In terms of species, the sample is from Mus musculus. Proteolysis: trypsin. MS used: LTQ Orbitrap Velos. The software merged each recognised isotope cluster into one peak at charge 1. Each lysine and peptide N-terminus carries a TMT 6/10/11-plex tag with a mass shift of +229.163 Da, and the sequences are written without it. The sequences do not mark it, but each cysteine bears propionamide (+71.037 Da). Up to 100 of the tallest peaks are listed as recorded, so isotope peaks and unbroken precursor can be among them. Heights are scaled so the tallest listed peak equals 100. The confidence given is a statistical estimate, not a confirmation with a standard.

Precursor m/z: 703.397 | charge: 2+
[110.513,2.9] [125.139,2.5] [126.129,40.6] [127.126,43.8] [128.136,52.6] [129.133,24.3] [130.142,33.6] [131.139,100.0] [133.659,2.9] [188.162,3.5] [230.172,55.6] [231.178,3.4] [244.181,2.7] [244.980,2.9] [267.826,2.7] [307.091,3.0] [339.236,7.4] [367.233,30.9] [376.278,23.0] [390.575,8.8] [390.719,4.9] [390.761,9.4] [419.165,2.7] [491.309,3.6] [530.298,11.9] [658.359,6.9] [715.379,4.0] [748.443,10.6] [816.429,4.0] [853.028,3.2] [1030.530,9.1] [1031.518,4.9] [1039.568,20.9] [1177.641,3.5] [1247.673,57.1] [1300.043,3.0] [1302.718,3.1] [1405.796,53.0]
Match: HYQGTVDK
Assignment confidence: 99%
Also possible: n/a
Modifications: only the fixed ones
Elemental formula: C57[13C]8H102N14[15N]2O18
Calculated mass: 1404.7767 Da
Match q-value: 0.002
Source protein: Syntaxin-binding protein 1 (Stxbp1, O08599)
Organism: Mus musculus
Neutral mass: 1404.779 Da
Order taken from the database: none
Explained peaks: 376.278: y1 | 491.309: y2 | 748.443: y5 | 1039.568: y7 | 367.233: b1 | 530.298: b2 | 658.359: b3 | 715.379: b4 | 816.429: b5 | 1030.530: b7 | 339.236: a1 | 1405.796: parent | 230.172: whole tag | 126.129: reporter ion | 127.126: reporter ion | 128.136: reporter ion | 129.133: reporter ion | 130.142: reporter ion | 131.139: reporter ion | 231.178: whole tag isotope